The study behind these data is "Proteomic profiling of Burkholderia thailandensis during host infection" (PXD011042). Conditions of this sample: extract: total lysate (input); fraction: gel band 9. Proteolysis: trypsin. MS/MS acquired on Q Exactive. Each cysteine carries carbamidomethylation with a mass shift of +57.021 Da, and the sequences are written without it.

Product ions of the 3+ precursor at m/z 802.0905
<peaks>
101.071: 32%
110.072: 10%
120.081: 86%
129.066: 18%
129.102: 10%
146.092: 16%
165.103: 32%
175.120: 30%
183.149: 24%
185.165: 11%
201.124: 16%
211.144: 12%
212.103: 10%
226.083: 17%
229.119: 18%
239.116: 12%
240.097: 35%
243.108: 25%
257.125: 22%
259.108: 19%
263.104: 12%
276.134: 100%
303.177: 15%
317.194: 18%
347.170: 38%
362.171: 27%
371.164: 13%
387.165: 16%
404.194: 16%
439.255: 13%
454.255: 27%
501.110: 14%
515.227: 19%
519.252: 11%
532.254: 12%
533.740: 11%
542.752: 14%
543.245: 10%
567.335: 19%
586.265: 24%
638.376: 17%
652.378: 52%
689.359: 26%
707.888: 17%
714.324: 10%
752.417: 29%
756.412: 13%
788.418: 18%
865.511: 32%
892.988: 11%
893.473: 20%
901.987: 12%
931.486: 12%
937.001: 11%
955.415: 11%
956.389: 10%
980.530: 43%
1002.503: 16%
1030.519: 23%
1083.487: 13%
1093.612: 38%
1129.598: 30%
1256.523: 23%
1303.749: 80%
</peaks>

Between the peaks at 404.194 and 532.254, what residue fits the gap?
The step is 128.060; glutamine (Q) has residue mass 128.059 and matches it.

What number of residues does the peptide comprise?
Its length is 21 residues.

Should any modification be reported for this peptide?
No.

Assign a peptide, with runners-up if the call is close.
QQFQAQQNQPILDLNALHAAR - 99%

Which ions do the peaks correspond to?
a1 (101.071); H immonium (110.072); F immonium (120.081); y1 (175.120); internal PI-CO (183.149); internal LD-CO (201.124); internal PI (211.144); internal LD (229.119); b2-H2O (239.116); b2-NH3 (240.097); internal QN (243.108); b2 (257.125); internal QF (276.134); y3 (317.194); internal FQA (347.170); b3-NH3 (387.165); b3 (404.194); internal PILD (439.255); y4 (454.255); b4-NH3 (515.227); b4 (532.254); y5 (567.335); b5-NH3 (586.265); y6 (638.376); y12 2+ (652.378); y13-NH3 2+ (707.888); b6-NH3 (714.324); y7 (752.417); y8 (865.511); y17 2+ (937.001); y9 (980.530); b9-H2O (1083.487); y10 (1093.612); y20-H2O 2+ (1129.598); y12 (1303.749)

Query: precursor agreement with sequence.
That is an error of +3.7 ppm, since the calculated m/z is 802.0875.

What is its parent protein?
LTXXQ motif family protein (C7S16_2500, A0AAW9CZ55, Burkholderia thailandensis), residues 90 to 110.

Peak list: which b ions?
b2, b3 and b4.

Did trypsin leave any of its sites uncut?
None.